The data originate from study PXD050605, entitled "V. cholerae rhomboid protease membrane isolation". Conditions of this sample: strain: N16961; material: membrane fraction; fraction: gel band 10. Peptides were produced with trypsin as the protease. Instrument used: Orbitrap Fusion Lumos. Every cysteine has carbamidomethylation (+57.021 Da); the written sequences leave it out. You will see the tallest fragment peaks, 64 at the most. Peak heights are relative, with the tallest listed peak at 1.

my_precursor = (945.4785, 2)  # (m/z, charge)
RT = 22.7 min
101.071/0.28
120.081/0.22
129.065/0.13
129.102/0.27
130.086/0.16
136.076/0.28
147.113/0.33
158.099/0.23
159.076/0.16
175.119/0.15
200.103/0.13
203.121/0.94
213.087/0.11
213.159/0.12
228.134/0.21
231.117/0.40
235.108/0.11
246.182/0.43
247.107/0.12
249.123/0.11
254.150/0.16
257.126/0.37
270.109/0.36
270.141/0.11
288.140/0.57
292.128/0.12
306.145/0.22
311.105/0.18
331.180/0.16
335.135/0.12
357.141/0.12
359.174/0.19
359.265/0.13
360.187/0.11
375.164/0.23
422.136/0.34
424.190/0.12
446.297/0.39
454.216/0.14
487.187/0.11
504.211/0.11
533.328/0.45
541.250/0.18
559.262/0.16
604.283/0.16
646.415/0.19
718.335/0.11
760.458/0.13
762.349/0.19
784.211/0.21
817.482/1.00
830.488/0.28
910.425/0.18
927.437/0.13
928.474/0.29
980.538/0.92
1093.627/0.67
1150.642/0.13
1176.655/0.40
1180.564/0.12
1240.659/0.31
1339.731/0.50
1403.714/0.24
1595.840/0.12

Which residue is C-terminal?
K = lysine.

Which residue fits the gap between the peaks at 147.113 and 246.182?
Gap 99.069: valine (V), residue mass 99.068.

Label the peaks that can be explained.
- 147.113: y1
- 246.182: y2
- 359.265: y3
- 446.297: y4
- 533.328: y5
- 646.415: y6
- 760.458: y7
- 817.482: y8
- 980.538: y9
- 1093.627: y10
- 1240.659: y11
- 1403.714: y12
- 231.117: b2
- 288.140: b3
- 359.174: b4
- 910.425: b8
- 129.102: y1-H2O
- 130.086: y1-NH3
- 1339.731: y12-CH4SO
- 1595.840: y15-CH4SO
- 203.121: a2
- 331.180: a4
- 129.065: int(GA)
- 200.103: int(AQ)
- 213.159: int(IV)
- 228.134: int(NL)
- 257.126: int(GAQ)
- 292.128: int(QY)
- 311.105: int(YM[Oxidation])
- 335.135: int(YGN)
- 424.190: int(YM[Oxidation]L)
- 101.071: imm Q
- 136.076: imm Y

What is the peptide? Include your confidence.
#1 MVGAQYM[Oxidation]LYGNLSSIVK - 99%

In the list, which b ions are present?
b2, b3, b4 and b8.

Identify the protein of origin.
Penicillin-binding protein activator LpoB (VC_1894, Q9KQV4), residues 137 to 153.

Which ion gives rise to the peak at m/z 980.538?
m/z 980.538 corresponds to y9, i.e. the last 9 residues (YGNLSSIVK), charge 1+.

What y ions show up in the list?
y1, y2, y3, y4, y5, y6, y7, y8, y9, y10, y11 and y12.